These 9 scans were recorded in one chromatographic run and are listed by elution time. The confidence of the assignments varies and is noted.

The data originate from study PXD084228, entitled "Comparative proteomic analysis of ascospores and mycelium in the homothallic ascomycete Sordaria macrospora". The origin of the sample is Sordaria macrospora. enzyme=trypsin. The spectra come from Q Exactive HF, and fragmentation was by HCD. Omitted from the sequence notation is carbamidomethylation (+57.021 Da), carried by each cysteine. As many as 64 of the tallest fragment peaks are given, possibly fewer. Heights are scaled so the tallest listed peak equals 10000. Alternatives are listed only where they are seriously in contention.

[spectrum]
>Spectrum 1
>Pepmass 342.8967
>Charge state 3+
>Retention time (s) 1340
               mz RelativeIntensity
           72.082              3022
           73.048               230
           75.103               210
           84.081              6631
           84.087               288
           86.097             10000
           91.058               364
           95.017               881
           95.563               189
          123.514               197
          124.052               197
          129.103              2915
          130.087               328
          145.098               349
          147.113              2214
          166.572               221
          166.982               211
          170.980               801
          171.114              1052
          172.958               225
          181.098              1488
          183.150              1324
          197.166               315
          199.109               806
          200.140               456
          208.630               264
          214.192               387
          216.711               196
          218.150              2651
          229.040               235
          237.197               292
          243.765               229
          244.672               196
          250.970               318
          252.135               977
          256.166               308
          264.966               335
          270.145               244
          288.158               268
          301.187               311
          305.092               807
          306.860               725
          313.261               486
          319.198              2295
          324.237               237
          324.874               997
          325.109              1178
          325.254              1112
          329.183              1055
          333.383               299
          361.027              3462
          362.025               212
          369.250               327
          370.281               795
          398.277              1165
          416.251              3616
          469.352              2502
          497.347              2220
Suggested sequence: KIGVVLPTAK via the M+1 peak (confidence 99%)
Modifications: none
Molecular formula: C48H88N12O12
Explained intensity: 72%
Protein: Phosphoribosylformylglycinamidine synthase (SMACR_03769, A0A8S8ZIR4)
Interpreted peaks: 72.082 -> V immonium | 84.081 -> K-NH3 immonium | 86.097 -> L/I immonium | 129.103 -> y1-H2O | 130.087 -> y1-NH3 | 147.113 -> y1 | 171.114 -> internal-IG | 181.098 -> internal-PT-H2O | 199.109 -> internal-PT | 200.140 -> y2-H2O | 208.630 -> y4(2+) | 214.192 -> a2 | 218.150 -> y2 | 252.135 -> internal-PTA-H2O | 256.166 -> y5-H2O(2+) | 270.145 -> internal-PTA | 301.187 -> y3-H2O | 319.198 -> y3 | 369.250 -> internal-IGVV | 370.281 -> a4 | 398.277 -> b4 | 416.251 -> y4 | 469.352 -> a5 | 497.347 -> b5

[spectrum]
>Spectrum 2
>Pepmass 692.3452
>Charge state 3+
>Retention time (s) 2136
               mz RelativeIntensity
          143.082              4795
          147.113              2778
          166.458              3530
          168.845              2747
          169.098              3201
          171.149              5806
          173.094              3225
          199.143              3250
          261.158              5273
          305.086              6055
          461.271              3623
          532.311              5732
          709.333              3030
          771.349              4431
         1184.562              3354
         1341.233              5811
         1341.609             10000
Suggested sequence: AAAEGEIEPDNSSSALASINK via the M+1 peak (confidence 85%)
Modifications: none
Molecular formula: C85H140N24O36
Explained intensity: 35%
Protein: Uncharacterized protein (SMACR_03465, A0A8S8ZXP4)
Interpreted peaks: 143.082 -> b2 | 147.113 -> y1 | 261.158 -> y2 | 461.271 -> y4 | 532.311 -> y5 | 771.349 -> b8

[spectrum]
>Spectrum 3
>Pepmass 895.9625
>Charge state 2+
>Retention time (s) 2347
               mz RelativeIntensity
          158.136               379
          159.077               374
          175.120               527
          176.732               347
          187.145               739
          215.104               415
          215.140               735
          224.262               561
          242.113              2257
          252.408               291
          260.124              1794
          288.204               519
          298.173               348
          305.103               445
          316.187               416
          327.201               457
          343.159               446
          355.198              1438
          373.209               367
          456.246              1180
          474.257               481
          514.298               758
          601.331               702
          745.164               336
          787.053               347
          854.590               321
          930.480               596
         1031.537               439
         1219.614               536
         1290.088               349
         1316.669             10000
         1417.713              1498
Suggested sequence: SATLTPSTTSELSPEIR via the M+1 peak (confidence 99%)
Modifications: none
Molecular formula: C75H128N20O30
Explained intensity: 83%
Protein: GRIP domain-containing protein (SMACR_06837, A0A8S8ZL06)
Interpreted peaks: 159.077 -> b2 | 175.120 -> y1 | 187.145 -> internal-TL-CO | 215.140 -> internal-TL | 242.113 -> b3-H2O | 260.124 -> b3 | 288.204 -> y2 | 316.187 -> internal-TLT | 355.198 -> b4-H2O | 373.209 -> b4 | 456.246 -> b5-H2O | 474.257 -> b5 | 514.298 -> y4 | 601.331 -> y5 | 930.480 -> y8 | 1031.537 -> y9 | 1219.614 -> y11 | 1316.669 -> y12 | 1417.713 -> y13

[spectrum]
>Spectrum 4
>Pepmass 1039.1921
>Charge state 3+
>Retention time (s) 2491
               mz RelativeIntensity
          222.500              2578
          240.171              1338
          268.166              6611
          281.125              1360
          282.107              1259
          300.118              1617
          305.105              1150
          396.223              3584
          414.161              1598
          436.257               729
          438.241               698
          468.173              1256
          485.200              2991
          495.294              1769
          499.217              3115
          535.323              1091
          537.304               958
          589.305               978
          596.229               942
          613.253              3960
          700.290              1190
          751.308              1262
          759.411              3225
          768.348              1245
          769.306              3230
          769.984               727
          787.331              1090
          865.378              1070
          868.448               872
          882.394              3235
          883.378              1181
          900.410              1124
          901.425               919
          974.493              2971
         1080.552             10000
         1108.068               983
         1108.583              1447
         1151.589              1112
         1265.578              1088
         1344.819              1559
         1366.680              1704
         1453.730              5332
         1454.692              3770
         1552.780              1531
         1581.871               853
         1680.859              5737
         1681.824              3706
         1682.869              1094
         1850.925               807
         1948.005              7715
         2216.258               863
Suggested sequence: NPSDAQSSIPAVPAVGAVSTNAPSHGLSQAQR via the M+1 peak (confidence 99%)
Modifications: none
Molecular formula: C130H212N42O47
Explained intensity: 76%
Protein: Uncharacterized protein (SMACR_06091, A0A8S8ZSS7)
Interpreted peaks: 268.166 -> internal-PAV | 281.125 -> b3-H2O | 282.107 -> b3-NH3 | 300.118 -> internal-PSD | 396.223 -> internal-PAVGA | 414.161 -> b4 | 436.257 -> internal-PAVPA | 468.173 -> b5-NH3 | 485.200 -> b5 | 495.294 -> internal-PAVGAV | 499.217 -> internal-PSDAQ | 535.323 -> internal-PAVPAV | 589.305 -> y5 | 596.229 -> b6-NH3 | 613.253 -> b6 | 700.290 -> b7 | 759.411 -> y7 | 769.306 -> b8-H2O | 787.331 -> b8 | 882.394 -> b9-H2O | 883.378 -> b9-NH3 | 900.410 -> b9 | 974.493 -> y20(2+) | 1080.552 -> y10 | 1108.068 -> y23(2+) | 1151.589 -> y11 | 1366.680 -> y13 | 1453.730 -> y14 | 1552.780 -> y15 | 1680.859 -> y17 | 1850.925 -> y19 | 1948.005 -> y20

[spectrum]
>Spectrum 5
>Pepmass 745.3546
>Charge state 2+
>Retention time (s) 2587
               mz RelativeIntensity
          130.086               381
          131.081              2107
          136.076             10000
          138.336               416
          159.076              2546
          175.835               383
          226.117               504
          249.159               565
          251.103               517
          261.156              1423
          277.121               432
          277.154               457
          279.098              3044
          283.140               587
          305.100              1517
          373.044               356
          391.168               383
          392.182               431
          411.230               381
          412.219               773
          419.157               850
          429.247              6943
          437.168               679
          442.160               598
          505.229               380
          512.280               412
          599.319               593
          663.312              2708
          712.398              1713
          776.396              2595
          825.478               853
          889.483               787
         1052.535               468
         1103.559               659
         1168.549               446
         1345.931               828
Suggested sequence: SAYDYLLSM(+15.99)PANK via the M+1 peak (confidence 99%)
Modifications: oxidation on M9
Molecular formula: C66H101N15O22S
Explained intensity: 86%
Protein: FAD-binding PCMH-type domain-containing protein (SMACR_07193, A0A8S8ZNW0)
Interpreted peaks: 130.086 -> y1-NH3 | 131.081 -> a2 | 136.076 -> Y immonium | 159.076 -> b2 | 249.159 -> internal-YL-CO | 251.103 -> internal-YD-CO | 261.156 -> y2 | 277.154 -> internal-YL | 279.098 -> internal-YD | 283.140 -> internal-PAN | 392.182 -> internal-DYL | 412.219 -> y4-NH3 | 419.157 -> b4-H2O | 429.247 -> y4 | 437.168 -> b4 | 442.160 -> internal-YDY | 512.280 -> y5-CH4SO | 599.319 -> y6-CH4SO | 663.312 -> y6 | 712.398 -> y7-CH4SO | 776.396 -> y7 | 825.478 -> y8-CH4SO | 889.483 -> y8 | 1052.535 -> y9

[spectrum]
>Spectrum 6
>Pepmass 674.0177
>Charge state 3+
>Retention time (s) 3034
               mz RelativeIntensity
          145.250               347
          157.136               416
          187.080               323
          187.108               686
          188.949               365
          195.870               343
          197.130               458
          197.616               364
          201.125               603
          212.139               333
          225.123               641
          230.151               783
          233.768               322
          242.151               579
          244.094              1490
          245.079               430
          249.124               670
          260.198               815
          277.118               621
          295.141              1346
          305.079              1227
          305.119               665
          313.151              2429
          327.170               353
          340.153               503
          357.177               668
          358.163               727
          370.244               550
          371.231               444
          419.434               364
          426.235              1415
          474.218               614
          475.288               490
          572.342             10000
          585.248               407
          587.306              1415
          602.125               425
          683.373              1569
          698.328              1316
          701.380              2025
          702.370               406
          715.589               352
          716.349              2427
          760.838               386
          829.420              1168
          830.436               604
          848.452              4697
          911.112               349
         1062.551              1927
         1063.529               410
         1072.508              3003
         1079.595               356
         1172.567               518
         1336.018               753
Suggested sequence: TKEDIELQDVFEPSQLK via the M+1 peak (confidence 99%)
Modifications: none
Molecular formula: C89H143N21O32
Explained intensity: 75%
Protein: Transcription elongation factor Spt6 (SMACR_06525, A0A8S8ZCZ9)
Interpreted peaks: 212.139 -> b2-H2O | 230.151 -> b2 | 242.151 -> internal-LQ | 244.094 -> internal-QD | 245.079 -> internal-ED | 249.124 -> internal-FE-CO | 260.198 -> y2 | 277.118 -> internal-FE | 295.141 -> internal-PSQ-H2O | 313.151 -> internal-PSQ | 340.153 -> internal-EDI-H2O | 357.177 -> internal-LQD | 358.163 -> internal-EDI | 370.244 -> y3-H2O | 371.231 -> y3-NH3 | 426.235 -> internal-PSQL | 474.218 -> b4 | 475.288 -> y4 | 572.342 -> y5 | 587.306 -> b5 | 683.373 -> y6-H2O | 701.380 -> y6 | 716.349 -> b6 | 830.436 -> y7-H2O | 848.452 -> y7 | 1062.551 -> y9 | 1072.508 -> b9

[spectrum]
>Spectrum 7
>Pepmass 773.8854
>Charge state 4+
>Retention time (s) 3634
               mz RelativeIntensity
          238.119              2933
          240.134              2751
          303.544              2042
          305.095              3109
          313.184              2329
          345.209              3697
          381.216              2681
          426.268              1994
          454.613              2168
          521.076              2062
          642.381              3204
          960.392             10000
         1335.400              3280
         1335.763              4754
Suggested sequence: IAIQTLQNTNPSAAPAAQNNLSDDDFFSK via the M+1 peak (confidence 50%)
Interpreted peaks: 240.134 -> internal-AAP | 313.184 -> internal-AIQ | 381.216 -> y3 | 426.268 -> b4 | 960.392 -> y8

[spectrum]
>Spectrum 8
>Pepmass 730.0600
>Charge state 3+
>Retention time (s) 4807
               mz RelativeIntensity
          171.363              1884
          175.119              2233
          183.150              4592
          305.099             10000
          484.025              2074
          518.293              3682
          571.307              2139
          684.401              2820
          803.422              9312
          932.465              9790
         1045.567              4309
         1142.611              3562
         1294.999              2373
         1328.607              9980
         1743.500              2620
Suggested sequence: DKLDVLVDFPIEGLDLTER via the M+1 peak (confidence 90%)
Modifications: none
Molecular formula: C98H159N23O33
Explained intensity: 53%
Protein: ubiquitinyl hydrolase 1 (SMACR_01914, A0A8S8ZT38)
Interpreted peaks: 175.119 -> y1 | 518.293 -> y4 | 571.307 -> b5 | 684.401 -> b6 | 803.422 -> y7 | 932.465 -> y8 | 1045.567 -> b9 | 1142.611 -> b10

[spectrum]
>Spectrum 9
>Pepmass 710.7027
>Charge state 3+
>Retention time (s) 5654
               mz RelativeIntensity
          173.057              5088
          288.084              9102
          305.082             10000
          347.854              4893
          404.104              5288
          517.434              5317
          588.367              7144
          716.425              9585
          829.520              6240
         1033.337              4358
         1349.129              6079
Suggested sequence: DGDLN(+0.98)GNSLAETLIQSLLQK (confidence 75%); alternatively DGDLNGN(+0.98)SLAETLIQSLLQK (confidence 15%)
Protein: E3 ubiquitin-protein ligase listerin (SMACR_04659, A0A8S8ZRZ2)
Interpreted peaks (top candidate): 173.057 -> b2 | 288.084 -> b3 | 588.367 -> y5 | 716.425 -> y6 | 829.520 -> y7